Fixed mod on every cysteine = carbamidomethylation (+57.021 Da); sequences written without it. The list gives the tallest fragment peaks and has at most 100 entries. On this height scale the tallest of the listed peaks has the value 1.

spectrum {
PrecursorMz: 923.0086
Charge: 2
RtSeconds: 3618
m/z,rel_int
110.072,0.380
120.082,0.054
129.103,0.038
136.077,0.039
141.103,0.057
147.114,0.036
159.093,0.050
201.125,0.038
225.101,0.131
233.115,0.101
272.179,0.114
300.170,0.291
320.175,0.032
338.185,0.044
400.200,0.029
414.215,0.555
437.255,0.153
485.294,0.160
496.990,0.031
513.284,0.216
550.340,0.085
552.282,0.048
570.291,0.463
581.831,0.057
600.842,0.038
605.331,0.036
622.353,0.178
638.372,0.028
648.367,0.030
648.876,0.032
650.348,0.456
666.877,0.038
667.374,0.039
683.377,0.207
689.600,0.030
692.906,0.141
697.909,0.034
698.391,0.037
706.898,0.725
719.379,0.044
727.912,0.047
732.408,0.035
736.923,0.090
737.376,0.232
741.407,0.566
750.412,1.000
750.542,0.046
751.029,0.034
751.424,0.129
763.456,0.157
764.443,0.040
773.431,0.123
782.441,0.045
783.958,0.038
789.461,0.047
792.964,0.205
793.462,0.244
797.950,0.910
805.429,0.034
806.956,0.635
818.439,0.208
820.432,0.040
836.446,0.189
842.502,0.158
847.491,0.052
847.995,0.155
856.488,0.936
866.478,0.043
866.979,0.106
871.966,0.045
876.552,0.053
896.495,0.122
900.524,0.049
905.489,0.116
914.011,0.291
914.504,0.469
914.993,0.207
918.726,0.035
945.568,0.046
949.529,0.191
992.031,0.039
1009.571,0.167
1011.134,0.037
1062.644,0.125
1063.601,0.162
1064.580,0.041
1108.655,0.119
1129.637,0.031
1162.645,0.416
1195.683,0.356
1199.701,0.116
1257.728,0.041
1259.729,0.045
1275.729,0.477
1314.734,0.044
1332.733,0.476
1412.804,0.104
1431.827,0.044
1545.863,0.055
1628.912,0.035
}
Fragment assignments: 233.115 is y2 +VD, 570.291 is y5 +HSL, 683.377 is y6 +L, 782.441 is y7 +V, 896.495 is y8 +N, 1009.571 is y9 +L, 1108.655 is y10 +V, 1195.683 is y11 +S, 1332.733 is y12 +H, 666.877 is y12²⁺, 1431.827 is y13 +V, 1545.863 is y14 +N, 773.431 is y14²⁺, 866.478 is y15²⁺ +W, 300.170 is b2 +IW, 414.215 is b3 +N, 513.284 is b4 +V, 650.348 is b5 +H, 737.376 is b6 +S, 836.446 is b7 +V, 949.529 is b8 +L, 1162.645 is b10 +NV, 581.831 is b10²⁺, 1275.729 is b11 +L, 638.372 is b11²⁺, 1412.804 is b12 +H, 706.898 is b12²⁺, 750.412 is b13²⁺ +S, 806.956 is b14²⁺ +L, 856.488 is b15²⁺ +V, 552.282 is y5-H2O, 764.443 is y7-H2O, 1314.734 is y12-H2O, 719.379 is b6-H2O, 818.439 is b7-H2O, 1257.728 is b11-H2O, 698.391 is b12-NH3²⁺, 741.407 is b13-H2O²⁺, 797.950 is b14-H2O²⁺, 847.491 is b15-H2O²⁺, 847.995 is b15-NH3²⁺, 272.179 is a2, 485.294 is a4, 622.353 is a5, 914.011 is parent-H2O²⁺, 914.504 is parent-NH3²⁺, 201.125 is internal SL, 225.101 is internal HS, 320.175 is internal LHS-H2O, 338.185 is internal LHS, 400.200 is internal WNV, 437.255 is internal HSVL, 110.072 is immonium H, 159.093 is immonium W, 667.374 is y12²⁺ iso1
Candidate sequences: {"IWNVHSVLNVLHSLVD": "secure"}
Modified residues: none; Monoisotopic mass: 1843.9945 Da; Intensity explained: 80%; Species: Homo sapiens; Observed mass: 1844.003 Da

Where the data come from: Source species: Homo sapiens. Fragmentation by HCD.